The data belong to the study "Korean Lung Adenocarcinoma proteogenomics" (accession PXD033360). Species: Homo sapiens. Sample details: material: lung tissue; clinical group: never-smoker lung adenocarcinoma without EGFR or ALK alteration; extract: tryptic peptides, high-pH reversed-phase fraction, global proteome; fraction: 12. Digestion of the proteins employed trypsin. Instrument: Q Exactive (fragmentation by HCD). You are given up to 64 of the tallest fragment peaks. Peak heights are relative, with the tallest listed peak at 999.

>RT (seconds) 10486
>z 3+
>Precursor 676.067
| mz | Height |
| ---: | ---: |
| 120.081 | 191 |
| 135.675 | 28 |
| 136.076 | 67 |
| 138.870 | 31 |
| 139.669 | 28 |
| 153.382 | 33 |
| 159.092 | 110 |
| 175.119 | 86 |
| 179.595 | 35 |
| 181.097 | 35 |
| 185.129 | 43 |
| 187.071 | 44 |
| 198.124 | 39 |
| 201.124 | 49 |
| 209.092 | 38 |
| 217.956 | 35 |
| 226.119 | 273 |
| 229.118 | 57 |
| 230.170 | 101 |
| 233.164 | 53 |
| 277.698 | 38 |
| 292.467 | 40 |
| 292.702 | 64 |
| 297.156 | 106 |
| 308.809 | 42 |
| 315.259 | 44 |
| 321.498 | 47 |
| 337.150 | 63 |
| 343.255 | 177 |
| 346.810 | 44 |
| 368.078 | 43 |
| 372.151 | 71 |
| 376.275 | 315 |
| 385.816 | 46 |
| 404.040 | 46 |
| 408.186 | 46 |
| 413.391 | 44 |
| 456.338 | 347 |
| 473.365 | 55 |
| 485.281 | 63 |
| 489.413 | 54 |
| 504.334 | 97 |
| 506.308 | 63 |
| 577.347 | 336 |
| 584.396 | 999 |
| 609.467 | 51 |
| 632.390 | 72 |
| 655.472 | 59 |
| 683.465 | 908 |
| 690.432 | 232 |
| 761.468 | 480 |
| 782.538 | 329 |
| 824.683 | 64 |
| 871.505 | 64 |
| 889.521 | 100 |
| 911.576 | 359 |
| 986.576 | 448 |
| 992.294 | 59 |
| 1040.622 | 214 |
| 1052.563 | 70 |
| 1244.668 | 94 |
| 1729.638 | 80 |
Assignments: y1 175.12 | y4 506.31 | y5 577.35 | y6 690.43 | y7 761.47 | y8 889.52 | y9 986.58 | y11 1244.67 | b1 343.26 | b2 456.34 | b3 584.40 | b4 683.47 | b5 782.54 | b6 911.58 | b7 1040.62 | y9-NH3²⁺ 485.28 | a1 315.26 | a4 655.47 | internal-AL 185.13 | internal-PQ-CO 198.12 | internal-VE-CO 201.12 | internal-PQ 226.12 | internal-VE 229.12 | internal-PQA 297.16 | imm F 120.08 | whole tag 230.17
Match: [TMT6plex]-LLQVVEEPQALAAFLR (confident, 99%)
Modifications: a TMT 6/10/11-plex tag on the N-terminus
Calculated monoisotopic mass: 2025.1826 Da
Explained intensity: 74%
Cleavages seen: 13 of 15
Source protein: Glutamate-rich WD repeat-containing protein 1 (GRWD1, Q9BQ67)
Residues: 183-198
Neutral mass: 2025.179 Da